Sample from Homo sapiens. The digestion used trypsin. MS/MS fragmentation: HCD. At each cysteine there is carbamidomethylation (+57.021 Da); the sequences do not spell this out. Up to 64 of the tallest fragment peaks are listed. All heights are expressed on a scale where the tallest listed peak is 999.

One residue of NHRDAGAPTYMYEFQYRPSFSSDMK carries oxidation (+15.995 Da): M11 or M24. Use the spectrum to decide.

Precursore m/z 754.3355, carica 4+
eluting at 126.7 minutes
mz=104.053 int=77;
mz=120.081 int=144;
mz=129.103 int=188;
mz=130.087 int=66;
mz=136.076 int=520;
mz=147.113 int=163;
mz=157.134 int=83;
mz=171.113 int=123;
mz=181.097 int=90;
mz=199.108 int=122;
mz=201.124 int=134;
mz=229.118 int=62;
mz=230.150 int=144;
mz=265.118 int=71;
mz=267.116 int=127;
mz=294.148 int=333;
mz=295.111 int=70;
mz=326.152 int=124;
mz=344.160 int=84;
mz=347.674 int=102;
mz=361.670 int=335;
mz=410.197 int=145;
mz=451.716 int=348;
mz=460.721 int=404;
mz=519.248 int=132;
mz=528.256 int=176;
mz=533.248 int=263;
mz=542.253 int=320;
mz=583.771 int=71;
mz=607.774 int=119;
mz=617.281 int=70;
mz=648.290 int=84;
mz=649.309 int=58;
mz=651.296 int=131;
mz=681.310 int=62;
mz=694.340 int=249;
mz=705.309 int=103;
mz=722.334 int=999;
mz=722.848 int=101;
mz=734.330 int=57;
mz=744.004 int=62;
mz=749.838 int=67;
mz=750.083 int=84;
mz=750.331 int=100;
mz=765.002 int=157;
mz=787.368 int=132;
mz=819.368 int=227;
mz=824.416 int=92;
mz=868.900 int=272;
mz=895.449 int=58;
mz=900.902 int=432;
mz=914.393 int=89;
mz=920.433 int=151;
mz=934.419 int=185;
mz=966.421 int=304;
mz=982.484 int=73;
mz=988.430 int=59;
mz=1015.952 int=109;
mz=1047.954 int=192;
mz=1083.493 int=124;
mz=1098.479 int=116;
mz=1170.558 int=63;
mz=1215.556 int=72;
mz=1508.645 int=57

Putting the modification on M24 matches y2+ at 294.148, y13++ at 819.368 and y14++ at 900.902; putting it on M11 does not. M24 is the modified position, so the peptide reads NHRDAGAPTYMYEFQYRPSFSSDM(ox)K.

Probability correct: 99%
Fragment annotation:
y1+	147.113
y2+	294.148
y8+	914.393
y10++	617.281
y11++	681.310
y13++	819.368
y14++	900.902
y15++	966.421
y16++	1047.954
y17++	1098.479
y18+++	765.002
b6+	651.296
b6++	326.152
b7+	722.334
b7++	361.670
b8++	410.197
b9+	920.433
b9++	460.721
b10+	1083.493
b10++	542.253
b11++	607.774
y1-H2O+	129.103
y1-NH3+	130.087
y2-CH4SO+	230.150
y10-H2O+	1215.556
y11-CH4SO++	649.309
y13-CH4SO++	787.368
y14-CH4SO++	868.900
y15-CH4SO++	934.419
y16-CH4SO++	1015.952
b7-NH3+	705.309
b9-H2O++	451.716
b10-H2O++	533.248
a7+	694.340
p-H2O++++	749.838
p-NH3++++	750.083
PT-CO internal	171.113
PT-H2O internal	181.097
PT internal	199.108
TY internal	265.118
YM-CO internal	267.116
YM internal	295.111
immonium M	104.053
immonium F	120.081
immonium Y	136.076
p-NH3++++ 13C	750.331